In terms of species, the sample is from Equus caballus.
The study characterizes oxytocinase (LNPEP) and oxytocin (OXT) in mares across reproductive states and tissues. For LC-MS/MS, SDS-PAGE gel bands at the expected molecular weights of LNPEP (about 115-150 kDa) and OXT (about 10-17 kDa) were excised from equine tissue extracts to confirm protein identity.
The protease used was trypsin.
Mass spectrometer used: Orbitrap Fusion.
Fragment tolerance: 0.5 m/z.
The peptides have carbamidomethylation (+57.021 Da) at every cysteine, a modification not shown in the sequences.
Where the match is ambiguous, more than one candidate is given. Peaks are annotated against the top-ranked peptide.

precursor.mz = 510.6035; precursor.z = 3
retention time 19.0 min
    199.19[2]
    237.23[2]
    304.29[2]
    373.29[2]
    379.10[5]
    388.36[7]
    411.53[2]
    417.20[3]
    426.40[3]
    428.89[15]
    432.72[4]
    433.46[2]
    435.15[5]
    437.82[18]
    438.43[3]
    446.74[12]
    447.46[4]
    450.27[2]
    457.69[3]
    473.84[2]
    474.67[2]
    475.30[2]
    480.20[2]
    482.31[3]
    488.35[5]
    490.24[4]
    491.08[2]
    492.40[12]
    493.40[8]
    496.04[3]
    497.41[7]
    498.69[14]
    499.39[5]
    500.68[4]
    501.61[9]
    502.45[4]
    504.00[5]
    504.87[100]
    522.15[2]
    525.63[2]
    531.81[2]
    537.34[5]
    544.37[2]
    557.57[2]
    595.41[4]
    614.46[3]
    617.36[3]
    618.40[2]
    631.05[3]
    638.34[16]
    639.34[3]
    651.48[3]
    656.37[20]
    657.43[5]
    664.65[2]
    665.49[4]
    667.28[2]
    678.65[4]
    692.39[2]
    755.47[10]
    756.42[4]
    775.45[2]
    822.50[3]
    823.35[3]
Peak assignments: 537.34: y4, 638.34: y5 +T, 775.45: y6 +H, 388.36: y6^2+, 595.41: y9^2+ +WEV, 656.37: b5, 755.47: b6 +V, 446.74: b7^2+ +H, 428.89: y7-H2O^2+, 437.82: y7^2+ or b7-H2O^2+, 504.87: precursor-H2O^3+, 657.43: b5 13C, 756.42: b6 13C
Proposed peptide: IRAWEVHTSFQR - confident
Formula: C69H104N22O18; Calculated mass: 1528.7899 Da; Precursor error: -0.8 ppm; Bonds covered: 5 of 11; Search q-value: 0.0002; Precursor neutral mass: 1528.789 Da